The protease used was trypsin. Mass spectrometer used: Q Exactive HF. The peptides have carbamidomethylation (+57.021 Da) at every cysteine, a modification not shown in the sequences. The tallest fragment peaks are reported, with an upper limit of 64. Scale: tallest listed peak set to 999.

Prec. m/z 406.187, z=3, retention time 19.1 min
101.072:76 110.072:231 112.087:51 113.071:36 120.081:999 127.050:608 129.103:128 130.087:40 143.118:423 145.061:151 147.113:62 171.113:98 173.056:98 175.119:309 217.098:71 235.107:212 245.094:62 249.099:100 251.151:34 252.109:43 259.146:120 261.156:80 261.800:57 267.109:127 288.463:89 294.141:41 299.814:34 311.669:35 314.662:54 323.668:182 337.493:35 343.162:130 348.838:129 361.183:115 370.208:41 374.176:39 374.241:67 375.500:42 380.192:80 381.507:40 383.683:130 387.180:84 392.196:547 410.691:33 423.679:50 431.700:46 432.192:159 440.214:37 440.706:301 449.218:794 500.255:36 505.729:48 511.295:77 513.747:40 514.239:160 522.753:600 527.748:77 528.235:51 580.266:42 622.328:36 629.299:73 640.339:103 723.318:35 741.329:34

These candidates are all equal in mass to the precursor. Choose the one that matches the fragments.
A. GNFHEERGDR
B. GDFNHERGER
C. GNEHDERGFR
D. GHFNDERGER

Answer: B, GDFNHERGER. b and y ions matched: 2 for A, 9 for B, 2 for C and 5 for D.

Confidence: confident
Marked peaks:
110.072,imm H
112.087,imm R-NH3
120.081,imm F
145.061,a2
173.056,b2
175.119,y1
249.099,internal HE-H2O
252.109,internal NH
259.146,y4^2
267.109,internal HE
299.814,y7^3
314.662,y5-H2O^2
323.668,y5^2
348.838,y8^3
361.183,y3
383.683,y6-NH3^2
387.180,y9^3
392.196,y6^2
440.214,y7-H2O^2
440.706,y7-NH3^2
449.218,y7^2
500.255,y4-NH3
513.747,y8-H2O^2
514.239,y8-NH3^2
522.753,y8^2
580.266,y9^2
629.299,y5-NH3